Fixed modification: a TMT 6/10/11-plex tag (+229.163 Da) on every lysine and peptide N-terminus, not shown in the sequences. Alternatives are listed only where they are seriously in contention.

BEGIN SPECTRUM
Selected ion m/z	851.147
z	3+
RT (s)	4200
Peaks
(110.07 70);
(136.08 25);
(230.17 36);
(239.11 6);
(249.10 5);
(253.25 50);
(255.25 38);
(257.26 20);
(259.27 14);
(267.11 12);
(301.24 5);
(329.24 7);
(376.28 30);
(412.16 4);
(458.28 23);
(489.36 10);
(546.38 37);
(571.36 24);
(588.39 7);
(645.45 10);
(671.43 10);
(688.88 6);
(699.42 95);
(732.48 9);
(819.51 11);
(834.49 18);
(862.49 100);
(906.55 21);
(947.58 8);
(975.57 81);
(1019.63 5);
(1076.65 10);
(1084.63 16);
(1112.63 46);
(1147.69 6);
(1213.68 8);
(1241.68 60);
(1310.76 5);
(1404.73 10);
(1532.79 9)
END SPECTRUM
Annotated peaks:
* 376.28 = y(1) +K
* 489.36 = y(2) +L
* 546.38 = y(3) +G
* 645.45 = y(4) +V
* 732.48 = y(5) +S
* 819.51 = y(6) +S
* 906.55 = y(7) +S
* 1019.63 = y(8) +I
* 1076.65 = y(9) +G
* 1147.69 = y(10) +A
* 1310.76 = y(11) +Y
* 329.24 = b(1) +V
* 458.28 = b(2) +E
* 571.36 = b(3) +L
* 699.42 = b(4) +Q
* 862.49 = b(5) +Y
* 975.57 = b(6) +L
* 1112.63 = b(7) +H
* 1241.68 = b(8) +E
* 1404.73 = b(9) +Y
* 1532.79 = b(11) +AG
* 301.24 = a(1)
* 671.43 = a(4)
* 834.49 = a(5)
* 947.58 = a(6)
* 1084.63 = a(7)
* 1213.68 = a(8)
* 239.11 = int HE-CO
* 249.10 = int HE-H2O
* 267.11 = int HE
* 110.07 = immonium H
* 136.08 = immonium Y
* 230.17 = whole tag
Putative peptide: VELQYLHEYAGISSSVGLK
Estimated probability: 0.99
Competing matches: none close
Modified residues: only the fixed ones
Elemental formula: C111[13C]8H189N25[15N]2O34
Calculated mass: 2550.4099 Da
Share of listed intensity explained: 86%
Bonds covered: 18 of 18
Precursor neutral mass: 2550.419 Da

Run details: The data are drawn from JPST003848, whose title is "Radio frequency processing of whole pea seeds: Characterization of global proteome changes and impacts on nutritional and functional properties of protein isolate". The sample is from Lathyrus oleraceus subsp. oleraceus. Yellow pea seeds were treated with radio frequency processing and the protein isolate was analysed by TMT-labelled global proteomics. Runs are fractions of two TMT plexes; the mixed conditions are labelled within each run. Conditions of this sample: material: seed protein isolate. Digestion was done with trypsin. Which instrument? Q Exactive.